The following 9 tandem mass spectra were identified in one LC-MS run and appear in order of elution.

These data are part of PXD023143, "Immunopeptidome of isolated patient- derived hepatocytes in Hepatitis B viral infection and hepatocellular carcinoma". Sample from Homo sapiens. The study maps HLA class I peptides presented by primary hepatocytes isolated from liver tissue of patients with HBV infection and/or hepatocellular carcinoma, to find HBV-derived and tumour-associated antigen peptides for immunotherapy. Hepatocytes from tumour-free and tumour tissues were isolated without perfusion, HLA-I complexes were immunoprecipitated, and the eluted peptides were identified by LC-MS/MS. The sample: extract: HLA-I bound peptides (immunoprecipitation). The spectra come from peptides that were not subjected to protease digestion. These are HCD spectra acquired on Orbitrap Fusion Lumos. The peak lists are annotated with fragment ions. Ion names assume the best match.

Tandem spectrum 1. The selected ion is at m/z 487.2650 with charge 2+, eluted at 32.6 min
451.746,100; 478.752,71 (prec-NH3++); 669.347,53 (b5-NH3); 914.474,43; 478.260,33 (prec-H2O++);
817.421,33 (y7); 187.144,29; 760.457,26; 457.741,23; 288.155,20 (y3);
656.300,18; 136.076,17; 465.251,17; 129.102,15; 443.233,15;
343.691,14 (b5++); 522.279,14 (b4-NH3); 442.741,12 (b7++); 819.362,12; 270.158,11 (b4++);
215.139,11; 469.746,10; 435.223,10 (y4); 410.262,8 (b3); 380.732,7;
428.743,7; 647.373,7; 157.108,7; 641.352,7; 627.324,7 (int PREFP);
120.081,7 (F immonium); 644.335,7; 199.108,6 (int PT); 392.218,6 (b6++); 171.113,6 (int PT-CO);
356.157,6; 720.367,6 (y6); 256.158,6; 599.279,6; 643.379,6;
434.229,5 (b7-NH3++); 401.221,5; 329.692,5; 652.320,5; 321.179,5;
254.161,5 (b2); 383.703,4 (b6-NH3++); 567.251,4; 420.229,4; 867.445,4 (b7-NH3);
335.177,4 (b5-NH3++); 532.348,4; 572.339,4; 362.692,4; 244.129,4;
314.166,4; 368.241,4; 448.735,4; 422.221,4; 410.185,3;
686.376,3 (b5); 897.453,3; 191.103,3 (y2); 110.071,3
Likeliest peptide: RPREFPTA (very high, 99%)
Explained intensity: 42%
Order taken from the database: none

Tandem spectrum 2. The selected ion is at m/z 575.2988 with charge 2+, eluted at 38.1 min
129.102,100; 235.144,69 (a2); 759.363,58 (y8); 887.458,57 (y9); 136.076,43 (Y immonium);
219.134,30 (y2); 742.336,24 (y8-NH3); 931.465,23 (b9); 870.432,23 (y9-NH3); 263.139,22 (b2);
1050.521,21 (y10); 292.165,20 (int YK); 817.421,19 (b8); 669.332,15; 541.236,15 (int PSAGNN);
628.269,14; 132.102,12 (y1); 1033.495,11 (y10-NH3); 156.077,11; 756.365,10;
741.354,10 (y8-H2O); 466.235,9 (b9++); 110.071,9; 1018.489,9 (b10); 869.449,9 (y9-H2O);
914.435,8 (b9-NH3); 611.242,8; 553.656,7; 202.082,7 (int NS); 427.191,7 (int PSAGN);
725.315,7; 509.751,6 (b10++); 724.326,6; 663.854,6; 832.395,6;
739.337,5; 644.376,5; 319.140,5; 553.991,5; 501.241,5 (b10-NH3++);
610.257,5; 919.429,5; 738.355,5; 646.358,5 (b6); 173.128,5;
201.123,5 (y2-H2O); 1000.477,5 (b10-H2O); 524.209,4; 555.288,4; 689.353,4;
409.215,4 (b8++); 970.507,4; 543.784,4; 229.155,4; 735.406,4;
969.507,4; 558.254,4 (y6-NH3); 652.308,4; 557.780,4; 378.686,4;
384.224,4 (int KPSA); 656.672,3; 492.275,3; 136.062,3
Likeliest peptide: VYKPSAGNNSL (very high, 99%)
Explained intensity: 65%
Protein: Beta-2-glycoprotein 1 (APOH, P02749)
Order taken from the database: P4-A6, G7-N8

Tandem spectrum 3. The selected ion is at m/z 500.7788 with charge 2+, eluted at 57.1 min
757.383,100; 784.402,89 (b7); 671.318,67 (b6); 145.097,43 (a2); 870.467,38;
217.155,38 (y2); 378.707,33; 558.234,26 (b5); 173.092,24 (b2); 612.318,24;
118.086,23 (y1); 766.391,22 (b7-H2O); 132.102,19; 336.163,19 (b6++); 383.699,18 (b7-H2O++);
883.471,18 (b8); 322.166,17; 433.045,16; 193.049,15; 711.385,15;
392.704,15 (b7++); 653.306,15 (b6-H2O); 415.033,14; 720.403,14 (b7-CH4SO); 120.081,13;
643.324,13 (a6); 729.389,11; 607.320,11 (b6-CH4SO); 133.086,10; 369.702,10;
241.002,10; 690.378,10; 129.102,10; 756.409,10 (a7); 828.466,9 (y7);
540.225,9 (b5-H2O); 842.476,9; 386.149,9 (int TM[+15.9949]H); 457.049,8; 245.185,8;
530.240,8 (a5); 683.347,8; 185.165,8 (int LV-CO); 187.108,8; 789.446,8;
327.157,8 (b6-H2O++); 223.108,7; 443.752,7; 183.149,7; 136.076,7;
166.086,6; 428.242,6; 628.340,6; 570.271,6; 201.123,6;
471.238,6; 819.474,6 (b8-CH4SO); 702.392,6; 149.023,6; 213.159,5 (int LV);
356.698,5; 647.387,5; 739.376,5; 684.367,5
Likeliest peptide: TATM[+15.9949]HILVV (very high, 99%)
Explained intensity: 51%
Protein: Integrator complex subunit 1 (INTS1, Q8N201)
Order taken from the database: T1-A2, T3-H5

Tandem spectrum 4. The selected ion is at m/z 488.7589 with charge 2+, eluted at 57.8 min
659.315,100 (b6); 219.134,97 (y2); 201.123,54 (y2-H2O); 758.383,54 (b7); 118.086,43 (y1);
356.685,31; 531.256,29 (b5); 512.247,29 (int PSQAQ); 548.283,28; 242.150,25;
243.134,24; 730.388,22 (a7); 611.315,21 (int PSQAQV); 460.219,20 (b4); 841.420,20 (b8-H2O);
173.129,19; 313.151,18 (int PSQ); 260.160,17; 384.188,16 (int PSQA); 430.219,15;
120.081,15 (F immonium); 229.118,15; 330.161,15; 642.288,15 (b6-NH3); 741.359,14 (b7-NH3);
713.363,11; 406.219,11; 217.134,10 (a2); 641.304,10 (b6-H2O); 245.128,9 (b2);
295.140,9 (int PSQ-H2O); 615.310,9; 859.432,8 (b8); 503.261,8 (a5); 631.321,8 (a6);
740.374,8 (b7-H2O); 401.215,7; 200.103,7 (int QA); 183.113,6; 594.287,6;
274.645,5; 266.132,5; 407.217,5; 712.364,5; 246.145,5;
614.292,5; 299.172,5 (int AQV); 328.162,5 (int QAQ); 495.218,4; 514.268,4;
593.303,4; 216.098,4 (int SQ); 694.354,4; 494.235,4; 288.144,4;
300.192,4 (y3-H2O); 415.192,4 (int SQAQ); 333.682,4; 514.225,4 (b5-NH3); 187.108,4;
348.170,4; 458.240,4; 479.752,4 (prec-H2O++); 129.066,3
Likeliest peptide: FPSQAQVTV (high, 90%) or PFSQAQVTV (very low, 10%)
Explained intensity: 68%
Protein: Cholesteryl ester transfer protein (CETP, P11597)
Order taken from the database: F1-P2, S3-Q4

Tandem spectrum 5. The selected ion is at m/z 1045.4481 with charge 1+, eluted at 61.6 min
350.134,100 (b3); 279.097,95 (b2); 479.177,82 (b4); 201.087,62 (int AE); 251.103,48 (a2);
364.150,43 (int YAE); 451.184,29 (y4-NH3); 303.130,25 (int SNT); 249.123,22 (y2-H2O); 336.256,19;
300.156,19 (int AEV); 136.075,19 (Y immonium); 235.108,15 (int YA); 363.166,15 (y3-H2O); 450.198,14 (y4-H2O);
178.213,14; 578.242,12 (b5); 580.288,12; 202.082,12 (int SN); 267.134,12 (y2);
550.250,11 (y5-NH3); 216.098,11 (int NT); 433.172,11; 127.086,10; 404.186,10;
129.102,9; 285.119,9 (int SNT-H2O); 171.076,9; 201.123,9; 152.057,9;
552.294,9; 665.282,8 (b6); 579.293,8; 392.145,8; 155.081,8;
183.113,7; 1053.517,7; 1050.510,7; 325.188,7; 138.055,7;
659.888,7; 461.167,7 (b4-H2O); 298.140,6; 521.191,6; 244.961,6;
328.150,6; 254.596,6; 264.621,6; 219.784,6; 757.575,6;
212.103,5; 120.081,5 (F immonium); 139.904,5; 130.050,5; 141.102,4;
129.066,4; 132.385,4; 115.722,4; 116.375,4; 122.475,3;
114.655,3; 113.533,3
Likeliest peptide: DYAEVSNTF (very high, 99%)
Explained intensity: 71%
Protein: DNA-directed RNA polymerase III subunit RPC3 (POLR3C, Q9BUI4)
Order taken from the database: D1-Y2, T8-F9

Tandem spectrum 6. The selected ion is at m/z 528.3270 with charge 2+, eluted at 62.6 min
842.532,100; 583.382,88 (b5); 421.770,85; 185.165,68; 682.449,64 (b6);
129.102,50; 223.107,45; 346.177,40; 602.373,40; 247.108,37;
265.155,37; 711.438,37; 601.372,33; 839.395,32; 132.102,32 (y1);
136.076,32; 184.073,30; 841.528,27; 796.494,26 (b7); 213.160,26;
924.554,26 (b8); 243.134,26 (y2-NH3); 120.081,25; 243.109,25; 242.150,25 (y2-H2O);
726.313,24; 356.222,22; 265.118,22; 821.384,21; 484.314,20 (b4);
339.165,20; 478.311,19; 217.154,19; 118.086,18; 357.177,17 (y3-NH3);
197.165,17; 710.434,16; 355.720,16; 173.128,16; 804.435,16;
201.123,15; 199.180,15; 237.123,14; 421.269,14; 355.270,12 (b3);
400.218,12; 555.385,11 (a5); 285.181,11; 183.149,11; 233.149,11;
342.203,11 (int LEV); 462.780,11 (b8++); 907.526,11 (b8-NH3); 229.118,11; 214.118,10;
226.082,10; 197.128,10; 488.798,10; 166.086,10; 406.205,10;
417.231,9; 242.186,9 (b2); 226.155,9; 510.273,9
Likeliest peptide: KILEVVNQI (very high, 99%)
Explained intensity: 24%
Protein: Endonuclease domain-containing 1 protein (ENDOD1, O94919)
Order taken from the database: K1-I2

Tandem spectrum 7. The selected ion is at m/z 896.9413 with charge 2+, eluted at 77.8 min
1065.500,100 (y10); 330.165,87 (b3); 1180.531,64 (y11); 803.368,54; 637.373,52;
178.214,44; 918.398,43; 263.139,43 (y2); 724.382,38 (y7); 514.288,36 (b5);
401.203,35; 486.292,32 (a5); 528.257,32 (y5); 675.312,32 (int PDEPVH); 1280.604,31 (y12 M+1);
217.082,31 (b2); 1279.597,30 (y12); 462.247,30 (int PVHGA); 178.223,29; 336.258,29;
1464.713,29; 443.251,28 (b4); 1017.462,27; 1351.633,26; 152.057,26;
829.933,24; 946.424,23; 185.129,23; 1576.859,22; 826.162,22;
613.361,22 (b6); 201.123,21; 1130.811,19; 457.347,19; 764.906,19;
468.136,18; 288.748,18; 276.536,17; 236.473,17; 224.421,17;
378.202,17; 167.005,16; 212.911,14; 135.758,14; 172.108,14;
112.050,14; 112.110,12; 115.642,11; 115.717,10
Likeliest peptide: TDILAVDPDEPVHGAPF (very high, 99%)
Explained intensity: 44%
Protein: Desmocollin-3 (DSC3, Q14574)
Order taken from the database: T1-D2, P8-E10, P11-V12, H13-A15, P16-F17

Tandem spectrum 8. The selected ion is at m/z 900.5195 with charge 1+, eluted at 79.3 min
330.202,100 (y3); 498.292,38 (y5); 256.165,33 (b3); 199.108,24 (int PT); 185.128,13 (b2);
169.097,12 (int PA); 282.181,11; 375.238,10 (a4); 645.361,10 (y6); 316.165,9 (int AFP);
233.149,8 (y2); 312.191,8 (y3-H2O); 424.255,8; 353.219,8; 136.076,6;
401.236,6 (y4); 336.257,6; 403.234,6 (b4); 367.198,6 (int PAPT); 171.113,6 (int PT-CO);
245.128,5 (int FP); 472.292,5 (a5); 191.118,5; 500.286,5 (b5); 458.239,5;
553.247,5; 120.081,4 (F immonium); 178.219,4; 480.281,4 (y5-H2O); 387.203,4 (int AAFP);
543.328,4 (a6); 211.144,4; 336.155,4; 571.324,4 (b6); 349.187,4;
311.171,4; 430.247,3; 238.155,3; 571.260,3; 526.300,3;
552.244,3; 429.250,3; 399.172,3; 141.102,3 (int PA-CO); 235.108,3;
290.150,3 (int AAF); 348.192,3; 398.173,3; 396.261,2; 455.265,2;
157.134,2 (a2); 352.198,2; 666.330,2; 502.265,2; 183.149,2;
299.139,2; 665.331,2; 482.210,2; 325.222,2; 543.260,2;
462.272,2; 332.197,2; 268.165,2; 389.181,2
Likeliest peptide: IAAFPAPTI (very high, 99%)
Explained intensity: 72%
Protein: Enoyl-CoA hydratase domain-containing protein 2, mitochondrial (ECHDC2, Q86YB7)
Order taken from the database: I1-A2, T8-I9

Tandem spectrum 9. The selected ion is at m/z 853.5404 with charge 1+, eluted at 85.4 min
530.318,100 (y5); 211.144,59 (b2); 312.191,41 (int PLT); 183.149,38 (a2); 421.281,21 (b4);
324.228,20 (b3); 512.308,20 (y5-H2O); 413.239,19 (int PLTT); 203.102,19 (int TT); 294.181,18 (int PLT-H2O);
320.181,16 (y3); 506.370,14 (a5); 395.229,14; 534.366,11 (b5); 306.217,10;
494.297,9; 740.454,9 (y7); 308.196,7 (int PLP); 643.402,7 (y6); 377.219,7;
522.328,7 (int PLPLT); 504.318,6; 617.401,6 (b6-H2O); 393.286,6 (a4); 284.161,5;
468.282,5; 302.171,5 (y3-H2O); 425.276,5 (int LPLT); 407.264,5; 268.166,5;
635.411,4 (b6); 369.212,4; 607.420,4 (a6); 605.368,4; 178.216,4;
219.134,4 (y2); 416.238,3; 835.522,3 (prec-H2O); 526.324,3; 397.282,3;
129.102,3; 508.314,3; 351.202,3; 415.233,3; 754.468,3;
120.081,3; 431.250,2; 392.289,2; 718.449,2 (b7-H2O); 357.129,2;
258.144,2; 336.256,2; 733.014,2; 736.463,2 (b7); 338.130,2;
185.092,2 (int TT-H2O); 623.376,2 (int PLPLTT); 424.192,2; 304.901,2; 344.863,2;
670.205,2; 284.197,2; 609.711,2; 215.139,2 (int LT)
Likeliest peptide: LPLPLTTV (very high, 99%)
Explained intensity: 78%
Protein: Syndecan-3 (SDC3, O75056)
Order taken from the database: none